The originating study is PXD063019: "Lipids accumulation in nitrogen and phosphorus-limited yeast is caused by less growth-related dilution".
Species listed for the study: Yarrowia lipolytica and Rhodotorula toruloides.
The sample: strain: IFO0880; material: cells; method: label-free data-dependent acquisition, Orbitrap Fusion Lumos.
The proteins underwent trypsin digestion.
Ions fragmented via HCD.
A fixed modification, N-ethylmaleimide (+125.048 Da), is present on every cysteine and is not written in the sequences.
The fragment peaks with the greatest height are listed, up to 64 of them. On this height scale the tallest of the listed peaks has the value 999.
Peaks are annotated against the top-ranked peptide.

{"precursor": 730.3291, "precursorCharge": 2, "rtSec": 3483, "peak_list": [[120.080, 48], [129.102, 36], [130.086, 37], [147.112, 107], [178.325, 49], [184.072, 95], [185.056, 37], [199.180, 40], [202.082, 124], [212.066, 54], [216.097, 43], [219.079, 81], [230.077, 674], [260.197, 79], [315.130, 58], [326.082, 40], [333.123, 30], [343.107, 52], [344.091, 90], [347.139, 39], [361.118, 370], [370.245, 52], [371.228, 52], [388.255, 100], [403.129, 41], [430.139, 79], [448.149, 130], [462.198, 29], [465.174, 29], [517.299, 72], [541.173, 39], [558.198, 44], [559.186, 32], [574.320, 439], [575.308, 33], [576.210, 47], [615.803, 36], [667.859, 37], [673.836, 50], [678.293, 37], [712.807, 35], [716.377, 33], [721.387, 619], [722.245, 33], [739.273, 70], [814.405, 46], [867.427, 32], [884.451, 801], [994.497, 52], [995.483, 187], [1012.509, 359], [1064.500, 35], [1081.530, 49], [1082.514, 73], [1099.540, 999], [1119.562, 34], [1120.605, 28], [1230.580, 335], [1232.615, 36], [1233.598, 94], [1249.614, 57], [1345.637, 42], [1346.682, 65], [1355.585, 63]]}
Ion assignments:
  147.112 y1
  260.197 y2
  388.255 y3
  517.299 y4
  574.320 y5
  721.387 y6
  884.451 y7
  1012.509 y8
  1099.540 y9
  1230.580 y10
  230.077 b2
  361.118 b3
  448.149 b4
  576.210 b5
  739.273 b6
  129.102 y1-H2O
  130.086 y1-NH3
  370.245 y3-H2O
  371.228 y3-NH3
  867.427 y7-NH3
  994.497 y8-H2O
  995.483 y8-NH3
  1081.530 y9-H2O
  1082.514 y9-NH3
  212.066 b2-H2O
  343.107 b3-H2O
  344.091 b3-NH3
  430.139 b4-H2O
  558.198 b5-H2O
  559.186 b5-NH3
  722.245 b6-NH3
  202.082 a2
  333.123 a3
  216.097 internal SQ
  219.079 internal MS
  315.130 internal GEQ
  347.139 internal MSQ
  462.198 internal FGEQ
  120.080 immonium F
Peptide call: NDMSQYFGEQLK
Est. probability: 99%
Not ruled out: none
PTMs: none; Calculated monoisotopic mass: 1458.6449 Da; Bond coverage: 10 of 11; Order taken from the database: N1-D2